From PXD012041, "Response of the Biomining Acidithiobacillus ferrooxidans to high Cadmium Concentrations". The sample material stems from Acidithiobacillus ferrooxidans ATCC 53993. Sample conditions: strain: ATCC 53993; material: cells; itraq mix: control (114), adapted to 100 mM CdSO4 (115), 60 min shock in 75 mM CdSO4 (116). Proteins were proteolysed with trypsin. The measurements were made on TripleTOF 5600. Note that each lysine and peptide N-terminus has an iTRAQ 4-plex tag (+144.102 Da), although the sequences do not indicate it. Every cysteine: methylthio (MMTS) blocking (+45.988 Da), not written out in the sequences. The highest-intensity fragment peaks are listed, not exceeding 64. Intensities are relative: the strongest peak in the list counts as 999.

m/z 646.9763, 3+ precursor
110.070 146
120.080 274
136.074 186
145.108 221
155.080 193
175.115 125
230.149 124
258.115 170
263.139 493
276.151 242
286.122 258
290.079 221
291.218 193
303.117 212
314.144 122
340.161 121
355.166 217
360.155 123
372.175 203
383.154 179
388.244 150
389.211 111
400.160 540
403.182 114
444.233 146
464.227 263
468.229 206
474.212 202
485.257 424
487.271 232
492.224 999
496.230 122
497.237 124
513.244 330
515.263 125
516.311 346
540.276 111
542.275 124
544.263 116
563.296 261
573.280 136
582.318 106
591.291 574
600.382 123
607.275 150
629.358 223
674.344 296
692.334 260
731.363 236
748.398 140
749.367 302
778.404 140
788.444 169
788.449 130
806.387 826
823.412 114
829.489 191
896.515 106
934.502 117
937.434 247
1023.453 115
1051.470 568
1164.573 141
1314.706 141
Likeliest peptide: MSEVTGGMNIPGMNLPF
Assignment confidence: confident
Modified residues: only the fixed ones | Monoisotopic mass: 1937.9171 Da | Precursor error: -5.2 ppm | Intensity explained: 44% | Protein: Nucleoid-associated protein Lferr_1592 (Lferr_1592, B5EJE0) | Position in protein: 91-107 | Species: Acidithiobacillus ferrooxidans | Measured neutral mass: 1937.907 Da
Marked peaks: y2 263.139, b1 276.151, b3 492.224, b4 591.291, b5 692.334, b6 749.367, b7 806.387, b8 937.434, b9 1051.470, b10 1164.573, b3-H2O 474.212, b4-H2O 573.280, b6-H2O 731.363, a3 464.227, a4 563.296, internal PGM 286.122, immonium F 120.080, cleaved tag 145.108